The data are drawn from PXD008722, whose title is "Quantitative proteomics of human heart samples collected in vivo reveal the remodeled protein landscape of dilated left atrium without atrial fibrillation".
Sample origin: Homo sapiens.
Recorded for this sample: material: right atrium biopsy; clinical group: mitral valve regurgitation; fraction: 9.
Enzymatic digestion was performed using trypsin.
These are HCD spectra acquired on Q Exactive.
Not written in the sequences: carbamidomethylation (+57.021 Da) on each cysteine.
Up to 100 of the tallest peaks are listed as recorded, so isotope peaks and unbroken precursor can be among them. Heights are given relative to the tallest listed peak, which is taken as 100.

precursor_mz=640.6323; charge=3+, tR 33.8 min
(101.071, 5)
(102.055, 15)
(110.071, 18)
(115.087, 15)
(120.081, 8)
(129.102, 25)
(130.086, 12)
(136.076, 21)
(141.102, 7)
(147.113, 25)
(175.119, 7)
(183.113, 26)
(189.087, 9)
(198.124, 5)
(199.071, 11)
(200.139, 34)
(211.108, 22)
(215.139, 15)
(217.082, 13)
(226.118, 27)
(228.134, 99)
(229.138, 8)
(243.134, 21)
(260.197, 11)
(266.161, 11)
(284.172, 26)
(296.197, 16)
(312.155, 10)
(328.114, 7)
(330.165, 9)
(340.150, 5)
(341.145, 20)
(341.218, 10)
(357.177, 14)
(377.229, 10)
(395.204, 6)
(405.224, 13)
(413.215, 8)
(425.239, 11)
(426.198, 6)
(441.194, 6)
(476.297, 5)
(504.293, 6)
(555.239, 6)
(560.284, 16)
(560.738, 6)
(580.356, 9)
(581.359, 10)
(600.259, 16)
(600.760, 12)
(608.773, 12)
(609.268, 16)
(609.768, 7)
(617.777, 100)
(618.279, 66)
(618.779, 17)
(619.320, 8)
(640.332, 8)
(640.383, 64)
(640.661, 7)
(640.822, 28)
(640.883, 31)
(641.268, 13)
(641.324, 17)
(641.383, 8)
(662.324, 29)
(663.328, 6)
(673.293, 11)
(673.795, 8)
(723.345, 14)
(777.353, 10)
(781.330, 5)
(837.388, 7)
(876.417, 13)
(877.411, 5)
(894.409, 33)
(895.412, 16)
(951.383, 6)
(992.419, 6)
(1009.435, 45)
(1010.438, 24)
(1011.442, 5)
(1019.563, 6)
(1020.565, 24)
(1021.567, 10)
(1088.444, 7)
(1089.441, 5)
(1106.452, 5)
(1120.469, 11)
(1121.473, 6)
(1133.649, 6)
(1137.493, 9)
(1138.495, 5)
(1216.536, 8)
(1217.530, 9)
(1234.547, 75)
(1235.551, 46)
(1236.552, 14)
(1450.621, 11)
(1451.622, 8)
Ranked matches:
1. INLESEPQDGNYFEHK | confident, 99%
PTMs: none
Error: +2.8 ppm
Intensity explained: 68%
Protein's organism: Homo sapiens
Peaks accounted for:
immonium Q	101.07
immonium E	102.06
immonium H	110.07
immonium F	120.08
y1-H2O+	129.10
y1-NH3+	130.09
immonium Y	136.08
y1+	147.11
internal-ES-CO	189.09
internal-PQ-CO	198.12
internal-ES-H2O	199.07
a2+	200.14
b2-NH3+	211.11
internal-LE-CO	215.14
internal-ES	217.08
internal-PQ	226.12
b2+	228.13
b2+ iso1	229.14
internal-LE	243.13
y2-H2O+	266.16
y2+	284.17
internal-LES-H2O	312.16
internal-LES	330.17
internal-PQD	341.15
b3+	341.22
internal-NLE	357.18
y3-H2O+	395.20
y3+	413.22
y4+	560.28
y9-NH3++	560.74
y10-H2O++	608.77
y10-NH3++	609.27
y10-NH3++ iso1	609.77
y10++	617.78
y10++ iso1	618.28
y10++ iso2	618.78
y11-H2O++	673.29
y11-H2O++ iso1	673.80
y5+	723.35
y13-H2O++	781.33
y6+	837.39
y7+	894.41
y7+ iso1	895.41
y8-NH3+	992.42
y8+	1009.44
y8+ iso1	1010.44
y8+ iso2	1011.44
y9-NH3+	1120.47
y9-NH3+ iso1	1121.47
y9+	1137.49
y9+ iso1	1138.50
y10-H2O+	1216.54
y10-NH3+	1217.53
y10+	1234.55
y10+ iso1	1235.55
y10+ iso2	1236.55
y12+	1450.62
y12+ iso1	1451.62